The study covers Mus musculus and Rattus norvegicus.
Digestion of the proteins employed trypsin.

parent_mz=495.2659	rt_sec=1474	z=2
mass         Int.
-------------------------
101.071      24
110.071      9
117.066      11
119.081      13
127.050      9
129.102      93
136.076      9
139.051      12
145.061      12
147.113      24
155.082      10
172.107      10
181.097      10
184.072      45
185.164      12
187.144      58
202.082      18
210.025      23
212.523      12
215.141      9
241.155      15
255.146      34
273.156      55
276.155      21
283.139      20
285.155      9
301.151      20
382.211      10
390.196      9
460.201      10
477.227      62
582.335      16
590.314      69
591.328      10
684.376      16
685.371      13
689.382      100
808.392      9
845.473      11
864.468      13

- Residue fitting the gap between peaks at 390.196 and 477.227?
  The peaks are 87.031 apart, matching serine (S) with residue mass 87.032.

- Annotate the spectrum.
  y(1) +K 147.113 | y(2) +E 276.155 | y(3) +N 390.196 | y(4) +S 477.227 | y(5) +L 590.314 | y(6) +V 689.382 | y(8) +GV 845.473 | b(2) +GS 145.061 | b(3) +G 202.082 | b(4) +V 301.151 | y(1)-H2O 129.102 | y(4)-NH3 460.201 | b(2)-H2O 127.050 | b(3)-H2O 184.072 | b(4)-H2O 283.139 | b(5)-H2O 382.211 | a(2) 117.066 | a(4) 273.156

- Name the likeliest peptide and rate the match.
  GSGVVLSNEK, 0.99